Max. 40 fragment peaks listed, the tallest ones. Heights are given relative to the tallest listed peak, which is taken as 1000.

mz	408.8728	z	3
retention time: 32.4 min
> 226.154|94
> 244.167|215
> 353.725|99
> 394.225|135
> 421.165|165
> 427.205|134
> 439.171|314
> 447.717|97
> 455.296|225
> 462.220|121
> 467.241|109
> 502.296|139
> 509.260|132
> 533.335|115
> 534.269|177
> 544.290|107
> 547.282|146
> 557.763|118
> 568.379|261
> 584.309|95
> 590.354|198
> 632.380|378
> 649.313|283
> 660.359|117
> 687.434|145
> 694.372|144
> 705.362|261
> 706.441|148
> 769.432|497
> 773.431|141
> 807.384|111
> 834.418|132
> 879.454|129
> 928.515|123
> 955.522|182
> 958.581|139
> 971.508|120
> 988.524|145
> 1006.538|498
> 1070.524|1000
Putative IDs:
  GPDWHLKM[Oxidation]PK (0.90)
Mods: oxidation on M8
Chemical formula: C56H85N15O14S
Mass error: -12.7 ppm
Cleavages seen: 7 of 9
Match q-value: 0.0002
Organism: Homo sapiens
Observed mass: 1223.597 Da
Ion assignments:
| m/z | ion |
|---|---|
| 244.167 | y2 |
| 632.380 | y5 |
| 769.432 | y6 |
| 955.522 | y7 |
| 1070.524 | y8 |
| 584.309 | y9 2+ |
| 834.418 | b7 |
| 226.154 | y2-H2O |
| 455.296 | y4-CH4SO |
| 568.379 | y5-CH4SO |
| 439.171 | int DWH |
| 649.313 | int PDWHL |

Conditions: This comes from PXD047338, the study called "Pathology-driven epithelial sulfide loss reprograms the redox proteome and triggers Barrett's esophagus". The sample material stems from Homo sapiens. The sample: material: esophageal biopsy. Digestion of the proteins employed trypsin. Acquisition instrument: timsTOF Pro 2.